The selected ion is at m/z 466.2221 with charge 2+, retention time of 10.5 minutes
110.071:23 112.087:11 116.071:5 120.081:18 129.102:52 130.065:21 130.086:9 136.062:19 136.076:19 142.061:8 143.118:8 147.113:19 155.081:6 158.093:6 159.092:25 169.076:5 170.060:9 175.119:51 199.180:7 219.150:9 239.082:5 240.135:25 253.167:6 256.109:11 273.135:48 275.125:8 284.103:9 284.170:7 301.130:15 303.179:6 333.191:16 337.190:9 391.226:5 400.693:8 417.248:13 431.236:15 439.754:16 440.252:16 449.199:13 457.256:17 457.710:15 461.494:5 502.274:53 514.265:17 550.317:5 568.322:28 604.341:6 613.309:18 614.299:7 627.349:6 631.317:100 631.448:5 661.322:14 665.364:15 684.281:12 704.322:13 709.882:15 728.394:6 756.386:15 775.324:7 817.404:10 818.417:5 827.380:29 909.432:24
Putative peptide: NWEAQQR
Probability: 0.99
Modified residues: none
Molecular formula: C39H58N14O13
Monoisotopic mass: 930.4308 Da
Precursor error: -1.2 ppm
Cleavages seen: 6 of 6
Protein's organism: Mus musculus
Precursor neutral mass: 930.430 Da
Peptide ends: one end was not made by the enzyme
Residues whose order the peaks leave open: none
Matched peaks: 175.119 -> y_1 +R | 303.179 -> y_2 +Q | 431.236 -> y_3 +Q | 502.274 -> y_4 +A | 631.317 -> y_5 +E | 817.404 -> y_6 +W | 301.130 -> b_2 +NW | 158.093 -> y_1-NH3 | 613.309 -> y_5-H2O | 400.693 -> y_6-NH3²⁺ | 284.103 -> b_2-NH3 | 273.135 -> a_2 | 457.710 -> precursor-NH3²⁺ | 112.087 -> immonium R-NH3 | 159.092 -> immonium W

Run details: The sample was taken from Mus musculus. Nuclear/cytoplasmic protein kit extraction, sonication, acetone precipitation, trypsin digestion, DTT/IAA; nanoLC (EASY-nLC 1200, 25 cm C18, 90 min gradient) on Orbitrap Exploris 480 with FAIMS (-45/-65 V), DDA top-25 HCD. The sample: material: primary myoblasts; genotype: floxed control (Tnf flox); time: 2 days differentiation; extract: cytoplasmic protein fraction. enzyme=trypsin. Instrument used: Orbitrap Exploris 480. Fragmentation used: HCD.